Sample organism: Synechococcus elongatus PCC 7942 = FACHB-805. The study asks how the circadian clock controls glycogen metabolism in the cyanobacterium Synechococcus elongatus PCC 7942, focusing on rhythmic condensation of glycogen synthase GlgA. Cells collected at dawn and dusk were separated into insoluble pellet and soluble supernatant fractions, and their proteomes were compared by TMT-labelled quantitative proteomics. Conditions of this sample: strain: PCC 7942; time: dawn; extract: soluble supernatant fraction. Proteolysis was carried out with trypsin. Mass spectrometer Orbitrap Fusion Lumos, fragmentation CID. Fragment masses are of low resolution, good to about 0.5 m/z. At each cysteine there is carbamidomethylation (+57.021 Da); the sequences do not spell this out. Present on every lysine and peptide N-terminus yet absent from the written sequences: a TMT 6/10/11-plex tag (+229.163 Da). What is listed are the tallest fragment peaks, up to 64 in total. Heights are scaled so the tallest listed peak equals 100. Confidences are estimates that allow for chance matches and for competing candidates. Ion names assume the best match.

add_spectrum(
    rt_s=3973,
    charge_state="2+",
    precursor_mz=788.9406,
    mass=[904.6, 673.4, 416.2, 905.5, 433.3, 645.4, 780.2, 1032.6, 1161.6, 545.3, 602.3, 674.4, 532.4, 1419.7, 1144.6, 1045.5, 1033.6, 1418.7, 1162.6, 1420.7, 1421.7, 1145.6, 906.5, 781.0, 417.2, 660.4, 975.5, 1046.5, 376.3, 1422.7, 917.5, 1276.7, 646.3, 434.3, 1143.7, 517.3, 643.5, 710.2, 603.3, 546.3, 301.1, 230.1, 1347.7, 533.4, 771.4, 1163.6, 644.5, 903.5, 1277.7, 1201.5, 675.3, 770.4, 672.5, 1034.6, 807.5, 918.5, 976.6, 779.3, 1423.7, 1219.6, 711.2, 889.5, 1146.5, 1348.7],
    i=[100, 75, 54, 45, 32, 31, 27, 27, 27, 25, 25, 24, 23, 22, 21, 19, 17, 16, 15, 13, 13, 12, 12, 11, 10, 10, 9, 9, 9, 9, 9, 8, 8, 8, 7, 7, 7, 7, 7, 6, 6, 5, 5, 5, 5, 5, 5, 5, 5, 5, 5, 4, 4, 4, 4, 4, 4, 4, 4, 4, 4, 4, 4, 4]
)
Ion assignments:
376.3 → y1+
433.3 → y2+
532.4 → y3+
660.4 → y4+
807.5 → y5+
904.6 → y6+
975.5 → y7+
1032.6 → y8+
1161.6 → y9+
1276.7 → y10+
301.1 → b1+
416.2 → b2+
545.3 → b3+
602.3 → b4+
673.4 → b5+
770.4 → b6+
917.5 → b7+
1045.5 → b8+
1144.6 → b9+
1201.5 → b10+
643.5 → y4-NH3+
1143.7 → y9-H2O+
517.3 → a3+
645.4 → a5+
889.5 → a7+
780.2 → p-H2O++
417.2 → b2+ M+1
434.3 → y2+ M+1
533.4 → y3+ M+1
546.3 → b3+ M+1
603.3 → b4+ M+1
674.4 → b5+ M+1
905.5 → y6+ M+1
918.5 → b7+ M+1
976.6 → y7+ M+1
1033.6 → y8+ M+1
1046.5 → b8+ M+1
1145.6 → b9+ M+1
1162.6 → y9+ M+1
1277.7 → y10+ M+1
Best match: ADEGAPFQVGK - 99%
Mods: only the fixed ones
Theoretical neutral mass: 1575.8663 Da
Precursor mass error: +0.3 ppm
Backbone bonds with an ion: 10 of 10
Measured neutral mass: 1575.867 Da
Order taken from the database: none